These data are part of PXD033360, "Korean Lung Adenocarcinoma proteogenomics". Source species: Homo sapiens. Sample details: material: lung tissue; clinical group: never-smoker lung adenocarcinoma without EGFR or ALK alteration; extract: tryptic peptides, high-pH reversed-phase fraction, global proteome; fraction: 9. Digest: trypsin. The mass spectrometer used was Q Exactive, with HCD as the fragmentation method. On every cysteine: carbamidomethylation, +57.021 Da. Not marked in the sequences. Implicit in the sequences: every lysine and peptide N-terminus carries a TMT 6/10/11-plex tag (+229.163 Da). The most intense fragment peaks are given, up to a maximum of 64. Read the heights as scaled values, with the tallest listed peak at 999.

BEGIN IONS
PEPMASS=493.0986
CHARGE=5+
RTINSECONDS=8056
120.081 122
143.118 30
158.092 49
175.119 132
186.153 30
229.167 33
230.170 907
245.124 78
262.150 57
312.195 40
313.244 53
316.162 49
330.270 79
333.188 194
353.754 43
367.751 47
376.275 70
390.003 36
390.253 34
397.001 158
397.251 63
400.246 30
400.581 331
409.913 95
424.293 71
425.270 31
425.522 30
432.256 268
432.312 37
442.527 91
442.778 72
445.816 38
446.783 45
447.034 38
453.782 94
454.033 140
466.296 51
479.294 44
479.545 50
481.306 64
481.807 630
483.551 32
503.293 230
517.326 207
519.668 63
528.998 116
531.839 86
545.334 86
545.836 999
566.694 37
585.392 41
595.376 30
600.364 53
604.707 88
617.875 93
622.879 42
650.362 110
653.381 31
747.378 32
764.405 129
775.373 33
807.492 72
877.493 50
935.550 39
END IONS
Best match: KFLDAGHKLNFAVASR
Reliability: 0.99
Lower-ranked matches: none close
PTMs: only the fixed ones | Molecular formula: C105[13C]12H188N27[15N]3O27 | Monoisotopic mass: 2460.4574 Da | Intensity explained: 67% | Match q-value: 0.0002 | Protein: Protein disulfide-isomerase A3 (PDIA3, P30101) | Location: 289-304 | Order taken from the database: K1-F2
Peak annotations: 545.836 = b6 2+, 230.170 = intact tag, 481.807 = b4 2+, 432.256 = y4, 503.293 = y5, 517.326 = b5 2+, 333.188 = y3, 175.119 = y1, 764.405 = y7, 120.081 = imm F, 528.998 = b8 3+, 650.362 = y6, 409.913 = b7 3+, 617.875 = y9 2+, 604.707 = b10 3+, 245.124 = y2-NH3, 424.293 = b3 2+, 262.150 = y2, 877.493 = y8, 158.092 = y1-NH3, 316.162 = y3-NH3, 367.751 = b2 2+, 585.392 = int KLN, 566.694 = b9 3+, 747.378 = y7-NH3